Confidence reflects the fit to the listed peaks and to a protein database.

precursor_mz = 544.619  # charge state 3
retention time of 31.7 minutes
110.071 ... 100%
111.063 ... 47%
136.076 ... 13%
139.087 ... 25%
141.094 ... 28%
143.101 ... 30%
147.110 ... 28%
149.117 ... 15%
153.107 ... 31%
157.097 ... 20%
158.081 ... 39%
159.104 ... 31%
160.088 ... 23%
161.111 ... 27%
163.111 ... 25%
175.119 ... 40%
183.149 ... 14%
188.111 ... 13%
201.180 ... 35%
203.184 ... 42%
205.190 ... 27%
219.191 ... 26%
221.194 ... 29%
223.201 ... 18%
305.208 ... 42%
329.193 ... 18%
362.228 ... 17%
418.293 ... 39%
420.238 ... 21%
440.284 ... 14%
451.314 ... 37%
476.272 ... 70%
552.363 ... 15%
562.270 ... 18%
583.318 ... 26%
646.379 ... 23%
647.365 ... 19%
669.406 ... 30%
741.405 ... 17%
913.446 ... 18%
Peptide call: (itraq8)-LLASDEHC(cam)NLR
Confidence in the match: high
PTMs: an iTRAQ 8-plex tag on the N-terminus and carbamidomethylation on C8; Calculated monoisotopic mass: 1630.8404 Da; Bonds covered: 3 of 10; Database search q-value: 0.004
Fragment assignments:
  110.071 imm. H
  175.119 y1
  418.293 b1
  562.270 y4

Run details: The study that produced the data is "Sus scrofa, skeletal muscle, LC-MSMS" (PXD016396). The sample was obtained from Sus scrofa domesticus. Sample details: run type: fraction series; strain: Duroc x Landrace x Large White crossbred; material: longissimus dorsi skeletal muscle; multiplexed diets: control (1.31% lysine), lysine deficiency (0.83% lysine), lysine rescue, pooled reference; fraction: 12. Digestion protease: trypsin. The measurements used Orbitrap Fusion as the mass spectrometer and HCD for fragmentation.